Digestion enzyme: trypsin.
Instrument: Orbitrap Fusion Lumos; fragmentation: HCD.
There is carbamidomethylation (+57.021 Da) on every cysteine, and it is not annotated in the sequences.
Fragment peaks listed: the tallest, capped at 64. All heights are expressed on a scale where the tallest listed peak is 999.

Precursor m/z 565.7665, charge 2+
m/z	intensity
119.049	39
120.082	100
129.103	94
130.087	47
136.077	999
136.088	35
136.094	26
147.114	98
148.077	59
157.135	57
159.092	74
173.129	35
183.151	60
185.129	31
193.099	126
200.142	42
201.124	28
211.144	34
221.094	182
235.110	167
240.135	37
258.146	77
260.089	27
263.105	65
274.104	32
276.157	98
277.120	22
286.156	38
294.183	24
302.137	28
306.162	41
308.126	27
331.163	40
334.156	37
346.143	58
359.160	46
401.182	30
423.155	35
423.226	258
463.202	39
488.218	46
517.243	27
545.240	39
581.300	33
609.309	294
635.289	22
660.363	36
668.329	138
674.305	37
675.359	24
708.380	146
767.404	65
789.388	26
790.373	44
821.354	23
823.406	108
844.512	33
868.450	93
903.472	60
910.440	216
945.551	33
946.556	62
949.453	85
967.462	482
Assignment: YGSDVWFEK, confident
Formula: C54H71N11O16 | Monoisotopic mass: 1129.5080 Da | Precursor mass error: +9.2 ppm | Explained intensity: 70% | Bonds covered: 8 of 8 | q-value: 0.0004 | Measured neutral mass: 1129.518 Da | Residues whose order the peaks leave open: none
Marked peaks: 120.082 is immonium F | 129.103 is y1-H2O | 130.087 is y1-NH3 | 136.077 is immonium Y | 147.114 is y1 | 159.092 is immonium W | 193.099 is a2 | 221.094 is b2 | 258.146 is y2-H2O | 260.089 is internal-GSD | 276.157 is y2 | 277.120 is internal-FE | 286.156 is internal-VW | 302.137 is internal-SDV | 306.162 is internal-WF-CO | 308.126 is b3 | 334.156 is internal-WF | 359.160 is internal-GSDV | 423.155 is b4 | 423.226 is y3 | 463.202 is internal-WFE | 488.218 is internal-SDVW | 609.309 is y4 | 708.380 is y5 | 823.406 is y6 | 910.440 is y7 | 949.453 is y8-H2O | 967.462 is y8